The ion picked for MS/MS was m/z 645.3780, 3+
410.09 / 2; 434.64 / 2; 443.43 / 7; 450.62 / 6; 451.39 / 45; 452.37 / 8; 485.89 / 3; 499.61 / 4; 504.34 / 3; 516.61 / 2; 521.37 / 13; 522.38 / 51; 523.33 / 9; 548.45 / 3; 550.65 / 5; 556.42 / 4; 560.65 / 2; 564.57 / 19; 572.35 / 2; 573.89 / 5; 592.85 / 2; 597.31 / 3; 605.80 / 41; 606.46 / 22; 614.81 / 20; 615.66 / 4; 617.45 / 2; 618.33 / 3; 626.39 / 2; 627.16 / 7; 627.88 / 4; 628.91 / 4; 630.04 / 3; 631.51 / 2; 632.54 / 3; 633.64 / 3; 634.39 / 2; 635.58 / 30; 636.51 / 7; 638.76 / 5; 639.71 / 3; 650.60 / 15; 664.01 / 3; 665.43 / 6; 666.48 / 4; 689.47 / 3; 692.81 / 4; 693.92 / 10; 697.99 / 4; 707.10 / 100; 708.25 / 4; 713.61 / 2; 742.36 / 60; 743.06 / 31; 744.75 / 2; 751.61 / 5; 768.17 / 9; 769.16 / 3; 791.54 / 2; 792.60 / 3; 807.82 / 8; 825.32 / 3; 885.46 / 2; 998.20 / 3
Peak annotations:
451.39 y1
452.37 y1+i
522.38 y2
523.33 y2+i
564.57 b7^2
614.81 b8^2
635.58 y3
636.51 y3+i
650.60 b9^2
707.10 b10^2
742.36 b11^2
Possible sequences:
  [TMTpro]-EHNSILETALAK[TMTpro]: 0.99
PTMs: a TMTpro tag on the N-terminus and a TMTpro tag on K12; Molecular formula: C73[13C]14H146N18[15N]4O26; Calculated monoisotopic mass: 1933.1130 Da; Matched intensity: 56%; Bonds covered: 5 of 11; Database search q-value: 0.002; Source protein: Golgin subfamily A member 3 (GOLGA3, Q08378); Location: 1133-1144; Protein's organism: Homo sapiens; Neutral mass: 1933.112 Da; Order not shown by the fragments: E1-E7

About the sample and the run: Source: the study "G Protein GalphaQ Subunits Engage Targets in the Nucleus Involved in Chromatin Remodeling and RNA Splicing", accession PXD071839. The biological source of the sample is Homo sapiens. Sample details: strain: HEK293A; material: cells; extract: streptavidin pulldown of biotinylated proteins; multiplexed conditions: Galphaq(Q209L)-TurboID, Galphaq(wild type)-TurboID, TurboID-CaaX control. Peptides were generated by digestion with trypsin. Acquired on Orbitrap Fusion with CID. Fragments were measured at unit resolution, so match them within 0.5 m/z.